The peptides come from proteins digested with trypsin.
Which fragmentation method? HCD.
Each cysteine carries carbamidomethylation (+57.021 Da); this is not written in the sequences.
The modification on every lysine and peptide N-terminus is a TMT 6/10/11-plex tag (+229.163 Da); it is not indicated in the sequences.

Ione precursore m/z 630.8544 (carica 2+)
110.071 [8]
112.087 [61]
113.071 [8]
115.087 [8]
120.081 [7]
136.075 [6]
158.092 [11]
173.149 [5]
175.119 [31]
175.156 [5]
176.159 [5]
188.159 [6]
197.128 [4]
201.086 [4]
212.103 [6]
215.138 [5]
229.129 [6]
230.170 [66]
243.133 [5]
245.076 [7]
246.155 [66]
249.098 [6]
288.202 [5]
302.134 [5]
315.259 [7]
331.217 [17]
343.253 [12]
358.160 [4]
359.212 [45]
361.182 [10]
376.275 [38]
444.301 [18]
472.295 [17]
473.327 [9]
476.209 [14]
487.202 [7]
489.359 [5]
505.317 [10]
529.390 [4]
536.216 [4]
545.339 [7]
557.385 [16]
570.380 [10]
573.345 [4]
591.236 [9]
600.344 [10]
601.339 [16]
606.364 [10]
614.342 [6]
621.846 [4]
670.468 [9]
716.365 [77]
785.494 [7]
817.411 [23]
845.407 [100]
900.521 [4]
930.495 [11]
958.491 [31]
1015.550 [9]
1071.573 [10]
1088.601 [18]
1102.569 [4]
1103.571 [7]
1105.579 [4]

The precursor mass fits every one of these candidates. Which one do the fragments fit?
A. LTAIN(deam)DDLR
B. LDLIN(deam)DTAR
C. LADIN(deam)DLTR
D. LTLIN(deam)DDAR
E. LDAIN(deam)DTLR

LTLIN(deam)DDAR, option D. b and y ions that find a matching peak: 5 for A, 4 for B, 2 for C, 13 for D and 3 for E.

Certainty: firm, 99%
Explained peaks:
mz,ion
175.119,y1 +R
246.155,y2 +A
361.182,y3 +D
476.209,y4 +D
591.236,y5 +N(deam)
817.411,y7 +LI
343.253,b1 +L
444.301,b2 +T
557.385,b3 +L
670.468,b4 +I
785.494,b5 +N(deam)
900.521,b6 +D
1015.550,b7 +D
158.092,y1-NH3
229.129,y2-NH3
315.259,a1
529.390,a3
621.846,parent-H2O 2+
112.087,immonium R-NH3
230.170,cleaved tag